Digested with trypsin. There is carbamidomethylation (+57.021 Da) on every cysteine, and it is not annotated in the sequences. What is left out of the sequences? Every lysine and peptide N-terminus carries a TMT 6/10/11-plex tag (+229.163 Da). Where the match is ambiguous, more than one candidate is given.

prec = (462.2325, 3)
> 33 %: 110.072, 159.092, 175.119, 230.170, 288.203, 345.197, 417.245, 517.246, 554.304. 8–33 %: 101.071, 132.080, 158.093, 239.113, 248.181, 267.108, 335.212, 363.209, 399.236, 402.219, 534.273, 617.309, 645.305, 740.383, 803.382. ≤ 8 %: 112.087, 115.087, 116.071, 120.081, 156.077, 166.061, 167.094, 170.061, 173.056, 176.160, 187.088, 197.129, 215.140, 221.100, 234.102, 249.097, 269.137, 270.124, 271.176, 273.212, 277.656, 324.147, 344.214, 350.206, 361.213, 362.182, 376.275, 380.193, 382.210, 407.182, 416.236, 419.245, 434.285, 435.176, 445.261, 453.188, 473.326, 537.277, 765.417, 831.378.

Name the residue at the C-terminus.
Arginine, symbol R.

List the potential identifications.
N[Deamidated]GDQWHEIR [secure]

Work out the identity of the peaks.
101.071	Q immonium
110.072	H immonium
112.087	R-NH3 immonium
158.093	y1-NH3
159.092	W immonium
173.056	int GD
175.119	y1
230.170	whole tag
239.113	int HE-CO
249.097	int HE-H2O
267.108	int HE
271.176	y2-NH3
277.656	y4^2+
288.203	y2
324.147	int WH
345.197	b1
362.182	y5-NH3^2+
380.193	int HEI
399.236	y3-H2O
402.219	b2
417.245	y3
435.176	int WHE-H2O
453.188	int WHE
517.246	b3
537.277	y4-NH3
554.304	y4
617.309	a4
645.305	b4
740.383	y5
803.382	a5
831.378	b5

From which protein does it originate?
Wee1-like protein kinase (WEE1, P30291), residues 519 to 527.

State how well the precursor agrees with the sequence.
m/z calculated: 462.2317. Resulting error: +1.6 ppm.

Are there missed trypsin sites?
None present.